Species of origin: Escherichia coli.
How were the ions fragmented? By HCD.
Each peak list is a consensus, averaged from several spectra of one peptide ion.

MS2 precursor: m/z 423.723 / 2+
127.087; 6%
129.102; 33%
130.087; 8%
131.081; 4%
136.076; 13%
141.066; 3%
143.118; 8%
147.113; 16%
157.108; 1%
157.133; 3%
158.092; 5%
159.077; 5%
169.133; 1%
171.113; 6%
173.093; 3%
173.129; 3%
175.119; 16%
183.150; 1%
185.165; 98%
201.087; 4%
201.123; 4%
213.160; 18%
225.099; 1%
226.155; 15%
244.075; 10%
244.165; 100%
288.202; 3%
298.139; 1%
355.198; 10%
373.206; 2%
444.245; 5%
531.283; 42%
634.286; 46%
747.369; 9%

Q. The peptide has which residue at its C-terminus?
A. K (lysine).

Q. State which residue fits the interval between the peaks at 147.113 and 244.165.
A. That is a gap of 97.052, so it matches proline (P) (residue mass 97.053).

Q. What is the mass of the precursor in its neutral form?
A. 845.431 Da [(m/z − 1.00728) × 2].

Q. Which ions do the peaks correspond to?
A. y1 +K (147.113); y2 +P (244.165); y3 +E (373.206); y4 +A (444.245); y6 +CS (634.286); y7 +I (747.369); b2 +VI (213.160); y1-H2O (129.102); y1-NH3 (130.087); y2-H2O (226.155); y3-H2O (355.198); a2 (185.165); int SA-CO (131.081); int SA-H2O (141.066); int SA (159.077); int AE-CO (173.093); int AE (201.087); int AEP (298.139)

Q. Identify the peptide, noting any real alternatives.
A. {"VICSAEPK": "firm"}

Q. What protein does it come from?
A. Large ribosomal subunit protein bL36A (rpmJ, P0A7Q6), residues 25 to 32.

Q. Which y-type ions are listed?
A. y1, y2, y3, y4, y6 and y7.

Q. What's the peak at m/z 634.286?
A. m/z 634.286, ion y6, the last 6 residues (CSAEPK), charge 1+.